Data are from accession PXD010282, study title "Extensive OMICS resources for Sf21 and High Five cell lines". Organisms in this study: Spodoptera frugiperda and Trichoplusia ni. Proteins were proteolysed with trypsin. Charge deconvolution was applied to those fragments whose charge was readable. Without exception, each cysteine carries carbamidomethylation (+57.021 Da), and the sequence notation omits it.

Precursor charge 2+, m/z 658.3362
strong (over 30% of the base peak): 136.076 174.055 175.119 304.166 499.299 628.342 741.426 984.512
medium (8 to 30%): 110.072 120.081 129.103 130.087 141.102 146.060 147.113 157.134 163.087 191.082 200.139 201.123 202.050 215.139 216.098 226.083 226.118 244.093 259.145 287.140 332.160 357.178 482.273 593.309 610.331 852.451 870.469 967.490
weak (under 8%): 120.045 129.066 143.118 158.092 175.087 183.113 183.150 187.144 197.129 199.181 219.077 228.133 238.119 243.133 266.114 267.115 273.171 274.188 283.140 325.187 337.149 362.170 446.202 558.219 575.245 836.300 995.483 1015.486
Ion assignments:
- y1 +R, 175.119
- y2 +V, 274.188
- y4 +PQ, 499.299
- y5 +E, 628.342
- y6 +I, 741.426
- y7 +E, 870.469
- y8 +N, 984.512
- b2 +W[+31.9898]I, 332.160
- b3 +N, 446.202
- b4 +E, 575.245
- y1-17, 158.092
- y4-17, 482.273
- y5-18, 610.331
- y7-18, 852.451
- y8-17, 967.490
- b4-17, 558.219
- a1, 191.082
- a2, 304.166
- IN-28 internal, 200.139
- EI-28 internal, 215.139
- NE-28 internal, 216.098
- NE-18 internal, 226.083
- PQ internal, 226.118
- IN internal, 228.133
- EI internal, 243.133
- NE internal, 244.093
- PQV internal, 325.187
- INE internal, 357.178
Sequence: W[+31.9898]INEIEPQVR (90%)
Mods: dioxidation on W1; Molecular formula: C58H90N16O19; Monoisotopic mass: 1314.6568 Da; Precursor error: +0.8 ppm; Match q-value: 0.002; Neutral mass: 1314.658 Da